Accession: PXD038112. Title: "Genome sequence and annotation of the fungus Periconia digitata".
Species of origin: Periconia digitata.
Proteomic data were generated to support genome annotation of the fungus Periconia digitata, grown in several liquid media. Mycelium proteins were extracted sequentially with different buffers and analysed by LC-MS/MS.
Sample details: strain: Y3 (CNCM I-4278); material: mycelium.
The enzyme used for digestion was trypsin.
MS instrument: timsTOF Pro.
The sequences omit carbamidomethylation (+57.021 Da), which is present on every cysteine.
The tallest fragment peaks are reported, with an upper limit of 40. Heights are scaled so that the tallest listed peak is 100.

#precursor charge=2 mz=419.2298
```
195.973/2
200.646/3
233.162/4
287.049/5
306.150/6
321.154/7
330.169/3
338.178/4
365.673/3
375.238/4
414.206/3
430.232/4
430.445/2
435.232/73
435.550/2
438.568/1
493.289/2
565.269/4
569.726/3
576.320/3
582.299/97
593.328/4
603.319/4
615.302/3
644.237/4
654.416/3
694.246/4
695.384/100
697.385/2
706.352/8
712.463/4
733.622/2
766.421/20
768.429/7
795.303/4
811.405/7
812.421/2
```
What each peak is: 338.178 -> y2, 435.232 -> y3, 582.299 -> y4, 695.384 -> y5, 766.421 -> y6, 321.154 -> y2-NH3, 565.269 -> y4-NH3
Shortlist:
1) AALFPYR (confidence 99%)
Modified residues: none | Theoretical neutral mass: 836.4545 Da | Mass error: -11.2 ppm | Source protein: t-SNARE coiled-coil homology domain-containing protein (PDIGIT_LOCUS1099, A0A9W4U5K3) | Observed mass: 836.445 Da